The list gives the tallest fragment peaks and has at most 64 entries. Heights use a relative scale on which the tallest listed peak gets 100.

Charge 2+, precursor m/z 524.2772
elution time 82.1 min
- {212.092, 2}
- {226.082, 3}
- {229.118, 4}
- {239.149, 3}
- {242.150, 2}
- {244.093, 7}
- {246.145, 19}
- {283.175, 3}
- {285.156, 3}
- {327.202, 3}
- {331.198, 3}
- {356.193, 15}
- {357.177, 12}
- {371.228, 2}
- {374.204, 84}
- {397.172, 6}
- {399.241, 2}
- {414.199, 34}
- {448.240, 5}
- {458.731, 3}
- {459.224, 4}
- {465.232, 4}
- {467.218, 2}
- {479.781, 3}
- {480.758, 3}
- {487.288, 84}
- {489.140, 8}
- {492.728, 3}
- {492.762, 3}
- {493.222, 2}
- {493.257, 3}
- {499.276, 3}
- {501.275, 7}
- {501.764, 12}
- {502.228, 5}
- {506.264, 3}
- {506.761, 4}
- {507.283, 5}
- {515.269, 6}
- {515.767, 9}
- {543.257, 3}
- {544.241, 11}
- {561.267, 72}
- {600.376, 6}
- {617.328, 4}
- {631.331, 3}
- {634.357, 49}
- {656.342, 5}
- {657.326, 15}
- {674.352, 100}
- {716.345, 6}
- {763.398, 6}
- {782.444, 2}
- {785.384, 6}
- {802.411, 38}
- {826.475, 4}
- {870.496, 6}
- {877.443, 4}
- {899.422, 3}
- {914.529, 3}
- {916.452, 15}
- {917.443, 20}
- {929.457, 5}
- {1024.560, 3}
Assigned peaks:
  674.352 b6
  374.204 y3
  487.288 y4
  561.267 b5
  634.357 y5
  802.411 b7
  414.199 b4
  246.145 y2
  916.452 b8
  657.326 b6-NH3
  356.193 y3-H2O
  357.177 y3-NH3
  544.241 b5-NH3
  515.767 p-NH3++
  244.093 NE internal
  515.269 p-H2O++
  785.384 b7-NH3
  763.398 y6
  397.172 b4-NH3
  656.342 b6-H2O
  617.328 y5-NH3
  229.118 y2-NH3
  877.443 y7
  899.422 b8-NH3
  543.257 b5-H2O
  226.082 NE-H2O internal
  285.156 b3
  242.150 IQ internal
Rank 1: GLNEFIQNL (confident)
Molecular formula: C47H74N12O15 | Monoisotopic mass: 1046.5397 Da | Error: +0.2 ppm | Matched intensity: 80% | Backbone bonds with an ion: 7 of 8 | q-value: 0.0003 | Organism: Homo sapiens | Observed mass: 1046.540 Da | Order not fixed by the main ion series: G1-L2

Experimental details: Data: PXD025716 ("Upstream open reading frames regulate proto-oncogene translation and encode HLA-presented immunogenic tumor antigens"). Sample organism: Homo sapiens. Sample conditions: material: CD34-enriched hematopoietic progenitor cells from mobilized blood; clinical group: benign (no hematological malignancy); extract: HLA class I peptides (W6/32 immunoaffinity); method: nano-LC-MS/MS, Orbitrap Fusion Lumos, CID, positive. There was no protease digestion in this experiment. The fragments were produced by CID.